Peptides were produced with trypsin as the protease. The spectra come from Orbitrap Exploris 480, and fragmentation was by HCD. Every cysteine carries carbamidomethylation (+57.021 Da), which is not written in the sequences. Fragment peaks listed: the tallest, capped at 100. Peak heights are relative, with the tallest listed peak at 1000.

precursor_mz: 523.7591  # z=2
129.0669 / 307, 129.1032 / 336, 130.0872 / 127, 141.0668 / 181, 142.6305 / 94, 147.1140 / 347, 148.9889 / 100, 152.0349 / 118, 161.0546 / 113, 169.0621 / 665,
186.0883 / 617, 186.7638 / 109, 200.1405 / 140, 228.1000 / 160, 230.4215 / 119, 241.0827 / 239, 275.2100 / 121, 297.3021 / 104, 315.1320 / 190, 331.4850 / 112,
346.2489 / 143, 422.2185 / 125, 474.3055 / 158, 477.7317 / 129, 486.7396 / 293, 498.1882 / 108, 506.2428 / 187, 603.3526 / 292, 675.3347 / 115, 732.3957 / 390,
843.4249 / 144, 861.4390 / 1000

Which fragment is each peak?
147.1140 = y_1 +K | 275.2100 = y_2 +K | 346.2489 = y_3 +A | 474.3055 = y_4 +Q | 603.3526 = y_5 +E | 732.3957 = y_6 +E | 861.4390 = y_7 +E | 186.0883 = b_2 +GQ | 315.1320 = b_3 +E | 129.1032 = y_1-H2O | 130.0872 = y_1-NH3 | 843.4249 = y_7-H2O | 422.2185 = y_7-H2O 2+ | 486.7396 = y_8-NH3 2+ | 169.0621 = b_2-NH3 | 200.1405 = int(AK)

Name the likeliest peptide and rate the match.
GQEEEQAKK
Match probability: 99%

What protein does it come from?
Large ribosomal subunit protein eL24 (LOC113500785, A0A7E5WBC6), residues 62 to 70.